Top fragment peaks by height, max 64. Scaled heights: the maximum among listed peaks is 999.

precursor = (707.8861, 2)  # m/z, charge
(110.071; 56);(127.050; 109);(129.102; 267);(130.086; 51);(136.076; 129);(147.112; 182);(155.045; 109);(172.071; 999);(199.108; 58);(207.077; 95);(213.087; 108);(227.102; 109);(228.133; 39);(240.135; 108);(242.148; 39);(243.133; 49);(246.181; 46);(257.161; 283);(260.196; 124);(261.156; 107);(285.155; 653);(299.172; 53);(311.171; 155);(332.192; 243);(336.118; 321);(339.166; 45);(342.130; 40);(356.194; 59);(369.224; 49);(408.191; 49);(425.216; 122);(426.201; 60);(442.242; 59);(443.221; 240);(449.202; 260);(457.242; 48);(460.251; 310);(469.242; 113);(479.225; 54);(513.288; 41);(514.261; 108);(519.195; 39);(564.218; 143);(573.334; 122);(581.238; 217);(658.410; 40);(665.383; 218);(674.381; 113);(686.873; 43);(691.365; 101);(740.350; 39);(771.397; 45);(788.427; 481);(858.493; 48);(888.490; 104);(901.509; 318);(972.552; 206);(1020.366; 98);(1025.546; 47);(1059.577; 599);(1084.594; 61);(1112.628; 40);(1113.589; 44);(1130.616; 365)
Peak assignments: 147.112 y1+; 261.156 y2+; 332.192 y3+; 460.251 y4+; 573.334 y5+; 674.381 y6+; 788.427 y7+; 901.509 y8+; 972.552 y9+; 1059.577 y10+; 1130.616 y11+; 172.071 b2+; 285.155 b3+; 356.194 b4+; 443.221 b5+; 514.261 b6+; 129.102 y1-H2O+; 130.086 y1-NH3+; 442.242 y4-H2O+; 771.397 y7-NH3+; 1113.589 y11-NH3+; 155.045 b2-NH3+; 339.166 b4-NH3+; 425.216 b5-H2O+; 426.201 b5-NH3+; 257.161 a3+; 228.133 NI internal; 242.148 IQ internal; 299.172 NIA internal; 457.242 NTIQ internal
Call: GNIASAINTIQANK
Probability: 0.99
Monoisotopic mass: 1413.7576 Da | Error: +0.0 ppm | Precursor neutral mass: 1413.758 Da | Order not fixed by the main ion series: G1-N2

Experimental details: The protease here was trypsin. Which instrument? Q Exactive.